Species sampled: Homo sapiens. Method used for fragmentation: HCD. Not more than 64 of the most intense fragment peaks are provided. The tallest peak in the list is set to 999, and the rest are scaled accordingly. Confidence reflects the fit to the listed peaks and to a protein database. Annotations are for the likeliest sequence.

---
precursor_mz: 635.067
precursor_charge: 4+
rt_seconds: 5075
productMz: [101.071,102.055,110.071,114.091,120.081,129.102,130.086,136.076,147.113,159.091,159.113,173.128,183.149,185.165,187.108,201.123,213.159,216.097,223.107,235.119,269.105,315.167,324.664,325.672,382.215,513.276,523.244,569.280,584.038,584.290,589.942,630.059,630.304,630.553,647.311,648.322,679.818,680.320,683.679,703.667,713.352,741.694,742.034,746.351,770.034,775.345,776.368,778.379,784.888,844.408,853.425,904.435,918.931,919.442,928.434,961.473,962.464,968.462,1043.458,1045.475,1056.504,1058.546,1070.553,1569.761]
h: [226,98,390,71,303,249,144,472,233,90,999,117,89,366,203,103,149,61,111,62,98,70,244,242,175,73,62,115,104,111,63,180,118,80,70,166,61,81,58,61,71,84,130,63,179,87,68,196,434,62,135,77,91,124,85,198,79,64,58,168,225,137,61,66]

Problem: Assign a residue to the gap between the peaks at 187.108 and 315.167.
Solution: The observed gap, 128.059, agrees with the residue mass of glutamine (Q), 128.059.

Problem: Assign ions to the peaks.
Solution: 147.113 is y1 +K | 904.435 is y7 | 961.473 is y8 +G | 679.818 is y11++ +YAY | 784.888 is y13++ +PI | 853.425 is y14++ +H | 569.280 is y14+++ | 918.931 is y15++ +M | 968.462 is y16++ +V | 683.679 is y17+++ +L | 741.694 is y19+++ +SS | 187.108 is b2 +SV | 315.167 is b3 +Q | 129.102 is y1-H2O | 130.086 is y1-NH3 | 776.368 is y13-NH3++ | 844.408 is y14-H2O++ | 1045.475 is b19-NH3++ | 159.113 is a2 | 630.553 is p-H2O++++ | 173.128 is int(SL-CO) | 185.165 is int(LV-CO) | 201.123 is int(SL) | 213.159 is int(LV) | 216.097 is int(QS) | 235.119 is int(HP) | 269.105 is int(MH) | 101.071 is imm(Q) | 102.055 is imm(E) | 110.071 is imm(H) | 136.076 is imm(Y) | 680.320 is y11++ 13C | 742.034 is y19+++ 13C

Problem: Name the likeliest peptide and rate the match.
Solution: {"SVQSSLVMHPIYAYGSEEQRQK": "99%"}

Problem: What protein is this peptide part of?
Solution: Glutaryl-CoA dehydrogenase, mitochondrial (GCDH, Q92947), residues 142 to 163.

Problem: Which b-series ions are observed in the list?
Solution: b2 and b3.

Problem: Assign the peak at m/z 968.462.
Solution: m/z 968.462 = y16++; the last 16 residues (VMHPIYAYGSEEQRQK), charge 2+.